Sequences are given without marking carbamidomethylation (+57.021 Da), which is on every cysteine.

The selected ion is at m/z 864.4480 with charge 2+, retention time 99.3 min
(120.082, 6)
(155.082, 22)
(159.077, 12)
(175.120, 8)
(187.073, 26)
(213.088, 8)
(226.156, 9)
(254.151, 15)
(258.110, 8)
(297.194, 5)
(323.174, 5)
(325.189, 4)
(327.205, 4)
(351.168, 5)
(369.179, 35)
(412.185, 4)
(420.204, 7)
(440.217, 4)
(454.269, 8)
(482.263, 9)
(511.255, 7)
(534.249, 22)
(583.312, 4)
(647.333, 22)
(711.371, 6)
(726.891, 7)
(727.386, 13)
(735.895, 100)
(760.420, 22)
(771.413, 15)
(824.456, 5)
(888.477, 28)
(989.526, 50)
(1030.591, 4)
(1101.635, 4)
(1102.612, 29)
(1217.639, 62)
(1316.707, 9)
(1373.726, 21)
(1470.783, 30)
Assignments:
155.082  internal PG
159.077  a2
175.120  y1
187.073  b2
254.151  internal PGV
258.110  b3
325.189  internal APGV
369.179  internal PGVD
412.185  b5
420.204  y3
482.263  internal PGVDL
511.255  b6
534.249  y4
583.312  internal PGVDLT
647.333  y5
726.891  y13-H2O++
727.386  y13-NH3++
735.895  y13++
760.420  y6
771.413  y14++
888.477  y7
989.526  y8
1102.612  y9
1217.639  y10
1316.707  y11
1373.726  y12
1470.783  y13
Assignment: N[+0.9840]AAPGVDLTQLLNNMR, firm
Mods: deamidation on N1
Formula: C72H122N22O25S
Monoisotopic mass: 1726.8672 Da
Explained intensity: 89%
Bond coverage: 13 of 15
Protein: Keratin, type I cytoskeletal 10 (KRT10, P13645)
Observed mass: 1726.881 Da

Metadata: The sample comes from Homo sapiens. Fragment ions were generated by HCD.